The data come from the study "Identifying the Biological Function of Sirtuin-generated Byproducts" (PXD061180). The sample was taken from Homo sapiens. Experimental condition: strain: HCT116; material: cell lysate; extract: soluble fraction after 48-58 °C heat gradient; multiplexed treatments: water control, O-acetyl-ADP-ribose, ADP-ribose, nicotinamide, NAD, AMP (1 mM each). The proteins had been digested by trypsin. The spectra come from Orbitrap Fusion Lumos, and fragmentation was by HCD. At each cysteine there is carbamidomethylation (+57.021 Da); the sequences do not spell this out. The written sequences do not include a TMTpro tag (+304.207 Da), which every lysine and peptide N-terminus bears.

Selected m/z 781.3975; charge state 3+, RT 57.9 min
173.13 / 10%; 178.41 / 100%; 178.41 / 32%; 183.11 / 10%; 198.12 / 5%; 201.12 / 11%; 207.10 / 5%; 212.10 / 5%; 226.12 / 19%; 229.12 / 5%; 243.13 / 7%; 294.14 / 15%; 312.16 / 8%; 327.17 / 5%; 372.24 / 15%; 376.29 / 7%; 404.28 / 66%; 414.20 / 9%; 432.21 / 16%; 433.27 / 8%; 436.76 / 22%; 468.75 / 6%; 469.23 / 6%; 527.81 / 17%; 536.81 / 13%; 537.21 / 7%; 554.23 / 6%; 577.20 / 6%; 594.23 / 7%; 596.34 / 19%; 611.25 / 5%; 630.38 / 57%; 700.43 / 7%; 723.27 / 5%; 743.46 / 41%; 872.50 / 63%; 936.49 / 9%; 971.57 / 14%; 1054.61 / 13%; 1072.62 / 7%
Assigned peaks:
207.10  y2 +TS
432.21  y4 +PQ
404.28  b1 +V
630.38  b3 +PE
743.46  b4 +I
872.50  b5 +E
971.57  b6 +V
1072.62  b7 +T
414.20  y4-18
1054.61  b7-18
376.29  a1
173.13  internal VT-28
183.11  internal VT-18
198.12  internal PQ-28
201.12  internal VT
212.10  internal PN
226.12  internal PQ
229.12  internal EV
243.13  internal EI
327.17  internal PQT
469.23  internal PEIE
554.23  internal PNNNN
Top candidate: VPEIEVTVEGPNNNNPQTS
Reliability: 90%
Mods: only the fixed ones
Formula: C93[13C]7H161N25[15N]2O37
Calculated monoisotopic mass: 2341.1722 Da
Mass error: -0.7 ppm
Explained intensity: 56%
Species: Homo sapiens
Precursor neutral mass: 2341.171 Da
Peptide ends: one end was not made by the enzyme
Order not shown by the fragments: P2-E3, V8-N15, P16-Q17, T18-S19